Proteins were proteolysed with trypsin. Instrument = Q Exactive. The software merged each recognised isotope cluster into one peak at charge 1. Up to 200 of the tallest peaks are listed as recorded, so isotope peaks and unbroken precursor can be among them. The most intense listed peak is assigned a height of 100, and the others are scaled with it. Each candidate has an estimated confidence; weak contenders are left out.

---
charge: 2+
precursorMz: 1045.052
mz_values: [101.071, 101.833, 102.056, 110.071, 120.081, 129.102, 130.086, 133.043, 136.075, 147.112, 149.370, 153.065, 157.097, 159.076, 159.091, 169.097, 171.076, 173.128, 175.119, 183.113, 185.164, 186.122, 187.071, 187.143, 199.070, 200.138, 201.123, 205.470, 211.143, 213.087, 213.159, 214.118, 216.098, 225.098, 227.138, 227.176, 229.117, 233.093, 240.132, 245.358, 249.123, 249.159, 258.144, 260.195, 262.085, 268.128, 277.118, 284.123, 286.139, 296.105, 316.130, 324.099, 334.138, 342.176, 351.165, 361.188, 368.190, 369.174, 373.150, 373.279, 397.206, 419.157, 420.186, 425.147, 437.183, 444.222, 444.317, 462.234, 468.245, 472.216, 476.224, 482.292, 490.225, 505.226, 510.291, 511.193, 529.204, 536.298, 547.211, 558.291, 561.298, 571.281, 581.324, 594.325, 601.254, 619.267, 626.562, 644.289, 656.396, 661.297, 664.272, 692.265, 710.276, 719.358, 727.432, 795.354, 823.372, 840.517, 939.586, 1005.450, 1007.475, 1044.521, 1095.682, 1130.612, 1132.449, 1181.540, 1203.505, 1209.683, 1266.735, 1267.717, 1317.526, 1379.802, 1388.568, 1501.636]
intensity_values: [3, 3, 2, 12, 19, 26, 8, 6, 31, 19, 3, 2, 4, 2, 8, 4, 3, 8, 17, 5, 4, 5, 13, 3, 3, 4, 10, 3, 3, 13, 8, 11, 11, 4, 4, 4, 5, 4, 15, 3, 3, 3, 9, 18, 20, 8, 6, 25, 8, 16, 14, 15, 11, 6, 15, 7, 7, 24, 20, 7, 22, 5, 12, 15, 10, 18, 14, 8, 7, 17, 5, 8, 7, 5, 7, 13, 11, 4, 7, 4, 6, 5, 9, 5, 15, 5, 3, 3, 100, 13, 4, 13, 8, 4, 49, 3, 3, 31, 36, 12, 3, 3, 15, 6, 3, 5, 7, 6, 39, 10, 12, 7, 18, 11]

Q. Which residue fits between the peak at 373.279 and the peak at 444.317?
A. The match is alanine (A): gap 71.038, residue mass 71.037.

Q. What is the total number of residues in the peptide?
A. Residue count: 20.

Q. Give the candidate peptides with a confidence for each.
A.
* EGVTC(cam)YIGNGVVLAPDALLK	99%

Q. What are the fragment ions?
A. y6+ at 656.40, y7+ at 727.43, y13+ at 1266.74, y9+ at 939.59, immonium Y at 136.08, y8+ at 840.52, y1-H2O+ at 129.10, int APD at 284.12, b4-H2O+ at 369.17, int LAPD at 397.21, int TC(cam) at 262.09, y1+ at 147.11, y2+ at 260.20, int C(cam)Y-CO at 296.11, y11+ at 1095.68, int TC(cam)Y at 425.15, int C(cam)Y at 324.10, y4+ at 444.32, b2+ at 187.07, int PD at 213.09, b6-H2O+ at 692.27, b5-H2O+ at 529.20, int VT at 201.12, int C(cam)YI at 437.18, a3+ at 258.14, y1-NH3+ at 130.09, int VL at 213.16, int VT-CO at 173.13, b3+ at 286.14, b6+ at 710.28, b3-H2O+ at 268.13, b5+ at 547.21, y3+ at 373.28, int PDALL at 510.29, immonium C(cam) at 133.04, int IGNG at 342.18, int VT-H2O at 183.11, int VL-CO at 185.16, int LL at 227.18, int AP at 169.10, int GV at 157.10, a2+ at 159.08, a1+ at 102.06

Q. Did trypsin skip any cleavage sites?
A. The peptide contains none.